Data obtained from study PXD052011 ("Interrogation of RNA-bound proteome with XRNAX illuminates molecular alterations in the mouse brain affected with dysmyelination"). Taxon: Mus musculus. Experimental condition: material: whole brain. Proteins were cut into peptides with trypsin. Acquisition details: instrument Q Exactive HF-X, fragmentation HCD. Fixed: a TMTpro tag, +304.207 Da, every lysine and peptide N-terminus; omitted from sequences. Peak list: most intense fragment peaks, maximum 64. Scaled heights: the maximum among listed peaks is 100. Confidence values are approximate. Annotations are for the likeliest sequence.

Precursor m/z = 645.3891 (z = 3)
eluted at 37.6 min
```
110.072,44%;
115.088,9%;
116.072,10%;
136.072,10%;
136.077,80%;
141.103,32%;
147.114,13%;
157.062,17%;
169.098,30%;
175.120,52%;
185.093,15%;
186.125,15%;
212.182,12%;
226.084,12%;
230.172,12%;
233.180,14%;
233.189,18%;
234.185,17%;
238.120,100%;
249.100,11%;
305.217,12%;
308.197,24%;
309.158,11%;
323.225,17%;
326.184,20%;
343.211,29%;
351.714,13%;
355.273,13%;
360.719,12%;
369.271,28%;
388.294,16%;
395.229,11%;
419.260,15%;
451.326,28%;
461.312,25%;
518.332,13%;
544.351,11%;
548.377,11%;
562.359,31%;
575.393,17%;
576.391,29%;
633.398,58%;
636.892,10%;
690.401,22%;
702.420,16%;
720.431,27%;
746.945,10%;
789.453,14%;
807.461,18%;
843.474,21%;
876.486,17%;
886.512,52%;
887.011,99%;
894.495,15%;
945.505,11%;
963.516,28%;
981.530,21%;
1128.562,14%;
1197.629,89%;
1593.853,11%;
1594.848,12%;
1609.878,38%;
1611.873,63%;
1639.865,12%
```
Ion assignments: 175.120 y_1 +R, 343.211 y_3 +PA, 843.474 y_8, 1197.629 y_11 +PQE, 690.401 b_7^2, 746.945 b_8^2 +L, 326.184 y_3-17, 305.217 cleaved tag
Likeliest peptide: KPQESSNLVPAR [0.99]
Calculated monoisotopic mass: 1933.1242 Da
Share of listed intensity explained: 16%
Cleavages seen: 6 of 11
Source protein: FLYWCH-type zinc finger-containing protein 1 (Flywch1, Q8CI03)
Protein positions: 26-37
Observed mass: 1933.145 Da
Order not fixed by the main ion series: P2-E4, S5-N7, P10-A11